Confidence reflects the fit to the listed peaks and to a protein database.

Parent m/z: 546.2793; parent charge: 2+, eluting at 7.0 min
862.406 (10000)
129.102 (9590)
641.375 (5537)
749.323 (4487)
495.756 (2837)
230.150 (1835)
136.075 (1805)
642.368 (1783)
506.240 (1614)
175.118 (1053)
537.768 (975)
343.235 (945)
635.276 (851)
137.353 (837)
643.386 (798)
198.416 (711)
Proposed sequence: TKLNEMAER
P(correct): 0.99
PTMs: none | Theoretical neutral mass: 1090.5441 Da | Precursor error: -0.0 ppm | Explained intensity: 54% | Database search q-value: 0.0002 | From protein: Glycosyl hydrolase (CPZ25_017900, A0A4P9CDS0) | Protein positions: 275-283
Assignments: y7 at 862.406; y6 at 749.323; y8^2+ at 495.756; b2 at 230.150; y4 at 506.240; y1 at 175.118; p-17^2+ at 537.768; b3 at 343.235; y5 at 635.276

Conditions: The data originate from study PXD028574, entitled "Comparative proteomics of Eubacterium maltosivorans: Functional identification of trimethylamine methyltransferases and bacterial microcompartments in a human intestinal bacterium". The sample derives from Eubacterium maltosivorans. Sample details: material: cells; medium: basal medium with 2.5 g/L peptone and 2.5 g/L yeast extract; time: late exponential phase. Enzyme used for proteolysis: trypsin. Data were collected with HCD fragmentation on Orbitrap Exploris 480.